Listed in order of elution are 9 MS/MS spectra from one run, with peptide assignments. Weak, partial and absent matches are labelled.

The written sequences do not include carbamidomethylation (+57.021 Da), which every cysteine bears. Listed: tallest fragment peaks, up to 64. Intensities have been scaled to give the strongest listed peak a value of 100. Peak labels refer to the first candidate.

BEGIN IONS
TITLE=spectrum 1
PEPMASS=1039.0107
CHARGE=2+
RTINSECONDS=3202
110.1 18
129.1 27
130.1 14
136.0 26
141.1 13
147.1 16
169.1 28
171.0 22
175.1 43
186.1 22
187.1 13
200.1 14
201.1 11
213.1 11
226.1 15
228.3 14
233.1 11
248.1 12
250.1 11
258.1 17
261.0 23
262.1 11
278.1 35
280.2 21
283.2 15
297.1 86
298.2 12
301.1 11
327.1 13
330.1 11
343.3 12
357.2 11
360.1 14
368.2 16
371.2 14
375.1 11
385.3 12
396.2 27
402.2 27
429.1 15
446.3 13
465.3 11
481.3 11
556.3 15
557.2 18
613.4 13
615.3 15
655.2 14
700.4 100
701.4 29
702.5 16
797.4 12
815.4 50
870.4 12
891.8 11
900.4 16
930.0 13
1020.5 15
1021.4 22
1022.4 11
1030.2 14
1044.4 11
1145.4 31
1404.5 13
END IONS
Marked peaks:
175.1 y1
250.1 a2
261.0 b2-NH3
278.1 b2
375.1 b3
402.2 y3
429.1 b4-NH3
446.3 b4
556.3 b5-H2O
557.2 b5-NH3
655.2 b6-H2O
700.4 y6
701.4 y6 isotope
797.4 y7-H2O
815.4 y7
900.4 y16 2+
1030.2 prec-H2O 2+
1044.4 y9
1145.4 y10
Assignment: YNPAQVCVTNDN[Deamidated]GKLNIR [probable, 95%]

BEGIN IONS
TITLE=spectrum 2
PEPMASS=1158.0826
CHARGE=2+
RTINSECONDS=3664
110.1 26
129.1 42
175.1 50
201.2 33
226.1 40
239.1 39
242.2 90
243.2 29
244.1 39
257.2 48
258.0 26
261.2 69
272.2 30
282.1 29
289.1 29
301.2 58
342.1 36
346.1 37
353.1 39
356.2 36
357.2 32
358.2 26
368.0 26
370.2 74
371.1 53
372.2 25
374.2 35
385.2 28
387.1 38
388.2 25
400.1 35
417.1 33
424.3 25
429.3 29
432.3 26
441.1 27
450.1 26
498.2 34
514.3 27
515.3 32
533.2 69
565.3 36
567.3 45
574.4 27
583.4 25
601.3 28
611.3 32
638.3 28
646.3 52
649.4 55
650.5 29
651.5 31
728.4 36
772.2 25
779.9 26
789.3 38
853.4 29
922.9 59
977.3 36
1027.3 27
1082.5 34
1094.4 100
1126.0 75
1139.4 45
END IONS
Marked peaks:
110.1 Imm-H
129.1 y1-H2O
242.2 b2
261.2 y2
342.1 a3
353.1 b3-NH3
356.2 y3-H2O
370.2 b3
374.2 y3
424.3 b4-NH3
441.1 b4
498.2 b5
574.4 y5
583.4 a6
611.3 b6
1139.4 y10
Assignment: LQQAGIAVSHGLMM[Oxidation]SEAEALNK with an M+1 precursor [possible, 45%] / LQQAGIAVSHGLM[Oxidation]MSEAEALNK with an M+1 precursor [possible, 45%]
These differ only in where the modification sits.

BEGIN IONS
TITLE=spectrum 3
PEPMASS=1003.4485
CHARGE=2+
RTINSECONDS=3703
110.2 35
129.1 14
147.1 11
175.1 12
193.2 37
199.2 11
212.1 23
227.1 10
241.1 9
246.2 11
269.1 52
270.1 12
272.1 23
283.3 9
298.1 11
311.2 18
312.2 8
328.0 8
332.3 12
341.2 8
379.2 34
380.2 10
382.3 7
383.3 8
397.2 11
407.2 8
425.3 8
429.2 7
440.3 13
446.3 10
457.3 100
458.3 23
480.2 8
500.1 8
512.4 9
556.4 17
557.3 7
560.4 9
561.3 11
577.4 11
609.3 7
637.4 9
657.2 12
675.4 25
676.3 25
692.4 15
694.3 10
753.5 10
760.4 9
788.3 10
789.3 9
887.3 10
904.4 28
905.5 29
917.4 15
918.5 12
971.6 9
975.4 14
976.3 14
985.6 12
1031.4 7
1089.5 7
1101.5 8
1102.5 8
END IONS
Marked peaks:
129.1 y1-H2O
147.1 y1
241.1 a2
269.1 b2
332.3 y3
379.2 b3-H2O
397.2 b3
429.2 y4-NH3
446.3 y4
560.4 b4
577.4 y5
609.3 y11 2+
675.4 b5 or y6-NH3
692.4 y6
760.4 a6
788.3 b6
904.4 y8
917.4 b7
975.4 y9
1101.5 b9
Assignment: HMQYDIELAPDDMNGQK with an M+1 precursor [confident, 99%]

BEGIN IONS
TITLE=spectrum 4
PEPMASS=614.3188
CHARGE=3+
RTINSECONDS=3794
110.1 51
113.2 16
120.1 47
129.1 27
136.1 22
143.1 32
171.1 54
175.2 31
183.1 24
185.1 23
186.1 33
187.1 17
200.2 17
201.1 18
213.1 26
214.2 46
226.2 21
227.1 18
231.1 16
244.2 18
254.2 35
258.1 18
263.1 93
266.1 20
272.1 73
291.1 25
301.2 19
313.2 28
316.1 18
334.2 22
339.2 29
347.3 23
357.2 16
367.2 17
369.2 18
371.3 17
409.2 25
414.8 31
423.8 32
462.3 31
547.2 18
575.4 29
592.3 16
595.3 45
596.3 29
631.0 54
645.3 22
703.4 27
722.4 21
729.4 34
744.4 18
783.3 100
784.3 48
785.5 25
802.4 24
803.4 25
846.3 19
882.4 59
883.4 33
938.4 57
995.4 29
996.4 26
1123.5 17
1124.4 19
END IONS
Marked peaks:
110.1 Imm-H
136.1 Imm-Y
143.1 a2
171.1 b2
175.2 y1
244.2 a3
272.1 b3
357.2 a4
367.2 b4-H2O
409.2 y3
423.8 b8 2+
595.3 y5
631.0 y11 2+
783.3 y7
784.3 y7 isotope
846.3 b8
882.4 y8
883.4 y8 isotope
995.4 y9
1123.5 y10
Assignment: [Delta:H(2)C(2)]-SGTLPVHQIVGMGEAYR [probable, 85%] / none of these [unlikely, 15%]

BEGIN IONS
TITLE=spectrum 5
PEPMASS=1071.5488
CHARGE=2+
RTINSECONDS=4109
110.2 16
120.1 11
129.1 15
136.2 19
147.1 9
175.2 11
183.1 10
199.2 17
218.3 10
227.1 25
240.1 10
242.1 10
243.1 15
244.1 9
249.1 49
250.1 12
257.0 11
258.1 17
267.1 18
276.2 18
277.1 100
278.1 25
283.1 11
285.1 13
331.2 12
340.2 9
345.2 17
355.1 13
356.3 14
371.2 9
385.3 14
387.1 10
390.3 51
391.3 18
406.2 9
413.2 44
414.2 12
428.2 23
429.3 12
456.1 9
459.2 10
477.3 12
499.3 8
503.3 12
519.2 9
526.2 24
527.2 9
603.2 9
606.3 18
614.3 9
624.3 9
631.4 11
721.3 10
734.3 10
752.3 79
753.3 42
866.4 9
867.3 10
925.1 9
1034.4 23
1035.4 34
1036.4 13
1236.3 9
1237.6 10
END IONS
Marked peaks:
110.2 Imm-H
120.1 Imm-F
129.1 y1-H2O
147.1 y1
249.1 a2
258.1 y2-H2O
276.2 y2
277.1 b2
390.3 b3
391.3 b3 isotope
413.2 y3
414.2 y3 isotope
503.3 b4
526.2 y4
527.2 y4 isotope
614.3 b5-NH3
631.4 b5
752.3 y6
753.3 y6 isotope
867.3 y7
1035.4 y9
1036.4 y9 isotope
Assignment: YLLLQQFSNPAN[Deamidated]PEIHEK [possible, 45%] / YLLLQQFSN[Deamidated]PANPEIHEK [unlikely, 30%] / YLLLQQ[Deamidated]FSNPANPEIHEK [unlikely, 15%]
These differ only in where the modification sits.

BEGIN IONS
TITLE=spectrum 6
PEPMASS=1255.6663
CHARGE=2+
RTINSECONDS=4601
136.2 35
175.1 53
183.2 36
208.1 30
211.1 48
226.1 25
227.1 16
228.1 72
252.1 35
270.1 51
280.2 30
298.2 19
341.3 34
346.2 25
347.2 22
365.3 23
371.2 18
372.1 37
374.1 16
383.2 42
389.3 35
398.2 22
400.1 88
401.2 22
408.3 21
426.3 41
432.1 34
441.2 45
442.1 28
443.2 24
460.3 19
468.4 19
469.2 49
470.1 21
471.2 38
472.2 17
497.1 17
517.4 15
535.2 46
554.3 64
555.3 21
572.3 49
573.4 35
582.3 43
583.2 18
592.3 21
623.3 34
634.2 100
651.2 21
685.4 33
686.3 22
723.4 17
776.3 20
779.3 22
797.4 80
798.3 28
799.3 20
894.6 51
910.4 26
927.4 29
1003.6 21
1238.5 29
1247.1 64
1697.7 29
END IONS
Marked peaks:
136.2 Imm-Y
175.1 y1
208.1 b2-H2O
226.1 b2
228.1 y2-H2O
371.2 b3-H2O
372.1 b3-NH3
389.3 b3
400.1 y4
401.2 y4 isotope
469.2 b4-NH3
470.1 b4-NH3 isotope
471.2 y5
572.3 y6
582.3 b5-NH3
583.2 b5-NH3 isotope
685.4 y7
797.4 b7-NH3
910.4 y9-NH3
927.4 y9
1238.5 b12-NH3 or y12-NH3
Assignment: QPYPLSQPLSSGQTVEIITAPGAR [probable, 90%]

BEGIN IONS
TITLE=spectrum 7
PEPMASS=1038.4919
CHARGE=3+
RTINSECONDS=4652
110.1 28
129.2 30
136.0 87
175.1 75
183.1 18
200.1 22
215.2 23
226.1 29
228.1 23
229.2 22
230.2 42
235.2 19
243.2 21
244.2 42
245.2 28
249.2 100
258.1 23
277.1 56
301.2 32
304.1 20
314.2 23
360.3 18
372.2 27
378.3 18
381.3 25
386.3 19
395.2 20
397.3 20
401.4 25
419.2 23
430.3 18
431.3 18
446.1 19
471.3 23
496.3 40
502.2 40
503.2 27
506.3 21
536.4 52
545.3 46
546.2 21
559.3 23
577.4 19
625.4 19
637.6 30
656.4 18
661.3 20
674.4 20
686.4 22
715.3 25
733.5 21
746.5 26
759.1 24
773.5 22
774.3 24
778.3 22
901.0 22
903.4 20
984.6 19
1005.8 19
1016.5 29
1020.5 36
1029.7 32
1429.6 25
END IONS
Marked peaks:
110.1 Imm-H
129.2 y1-H2O
136.0 Imm-Y
226.1 y2-H2O
244.2 y2
249.2 a2
277.1 b2
360.3 b3-H2O
378.3 b3
381.3 y3
496.3 y4
506.3 b4
559.3 b5-H2O
577.4 b5
715.3 y12 2+
903.4 y7
1429.6 y12
Assignment: YLTQAGEGVMELDYLPSDKVYEDDHPK with an M+1 precursor [probable, 90%]

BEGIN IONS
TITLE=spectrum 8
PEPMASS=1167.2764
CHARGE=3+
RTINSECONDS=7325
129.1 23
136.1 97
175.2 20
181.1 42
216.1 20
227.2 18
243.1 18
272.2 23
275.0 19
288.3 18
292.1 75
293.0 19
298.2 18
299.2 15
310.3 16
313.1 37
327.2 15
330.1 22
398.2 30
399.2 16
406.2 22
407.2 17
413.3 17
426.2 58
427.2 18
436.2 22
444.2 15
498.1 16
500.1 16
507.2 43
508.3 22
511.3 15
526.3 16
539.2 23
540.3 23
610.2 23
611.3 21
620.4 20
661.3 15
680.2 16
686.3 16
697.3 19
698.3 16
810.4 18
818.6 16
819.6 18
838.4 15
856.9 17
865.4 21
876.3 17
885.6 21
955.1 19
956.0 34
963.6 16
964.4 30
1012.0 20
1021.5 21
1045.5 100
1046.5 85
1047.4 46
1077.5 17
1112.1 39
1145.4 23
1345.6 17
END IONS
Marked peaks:
129.1 y1-H2O
136.1 Imm-Y
175.2 y3 2+
275.0 b2-NH3
292.1 b2
436.2 y4
507.2 y5
620.4 y6
680.2 b6
818.6 b23 3+
865.4 y17 2+
885.6 b16 2+
964.4 b18 2+
1012.0 b19-H2O 2+
1045.5 y10
1077.5 b20 2+
1345.6 y26 2+
Assignment: YQN[Deamidated]TTAEVQSHAHGLMGTILSLVPTNIIASMAK with an M+2 precursor [possible, 50%] / YQNTTAEVQSHAHGLMGTILSLVPTNIIASMAK with an M+3 precursor [unlikely, 30%] / YQNTTAEVQSHAHGLMGTILSLVPTN[Deamidated]IIASMAK with an M+2 precursor [unlikely, 5%] / none of these [unlikely, 15%]
Either deamidation, or the instrument picked a heavier isotope.

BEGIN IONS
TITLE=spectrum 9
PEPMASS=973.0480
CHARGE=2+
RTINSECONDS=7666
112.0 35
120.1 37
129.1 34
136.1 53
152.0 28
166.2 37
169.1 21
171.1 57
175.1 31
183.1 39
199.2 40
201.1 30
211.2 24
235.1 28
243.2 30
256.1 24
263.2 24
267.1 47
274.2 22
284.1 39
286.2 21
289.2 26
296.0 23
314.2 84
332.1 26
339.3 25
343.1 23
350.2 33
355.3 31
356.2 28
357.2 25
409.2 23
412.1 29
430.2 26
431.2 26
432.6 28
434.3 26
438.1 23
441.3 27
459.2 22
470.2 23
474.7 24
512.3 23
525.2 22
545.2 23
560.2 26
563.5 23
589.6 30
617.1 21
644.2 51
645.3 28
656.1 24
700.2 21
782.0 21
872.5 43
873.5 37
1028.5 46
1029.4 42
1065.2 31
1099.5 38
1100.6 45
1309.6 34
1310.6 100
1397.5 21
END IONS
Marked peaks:
120.1 Imm-F
171.1 a2
175.1 y1
199.2 b2
286.2 a3
296.0 b3-H2O
314.2 b3
412.1 y4-H2O
430.2 y4
525.2 y5-H2O
617.1 b6-H2O
644.2 y6
645.3 y6 isotope
872.5 y8
1028.5 y10
1099.5 y11
1309.6 y13
Assignment: VVDFSSPIAGVIDTIAALR with an M+1 precursor [confident, 99%]

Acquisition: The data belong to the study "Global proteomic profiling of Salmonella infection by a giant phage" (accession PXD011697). This sample is of Salmonella phage SPN3US origin. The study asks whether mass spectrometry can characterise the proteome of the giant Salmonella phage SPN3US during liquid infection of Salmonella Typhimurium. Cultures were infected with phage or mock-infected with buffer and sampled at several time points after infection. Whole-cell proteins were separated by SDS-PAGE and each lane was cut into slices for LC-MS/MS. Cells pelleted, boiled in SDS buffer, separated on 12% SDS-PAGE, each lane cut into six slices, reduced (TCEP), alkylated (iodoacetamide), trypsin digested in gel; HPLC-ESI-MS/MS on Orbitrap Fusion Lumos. Conditions of this sample: material: cells; medium: M9CA medium with glucose. Digestion enzyme: trypsin. The measurements were made on Orbitrap Fusion Lumos. MS2 resolution: low (0.5 m/z tolerance).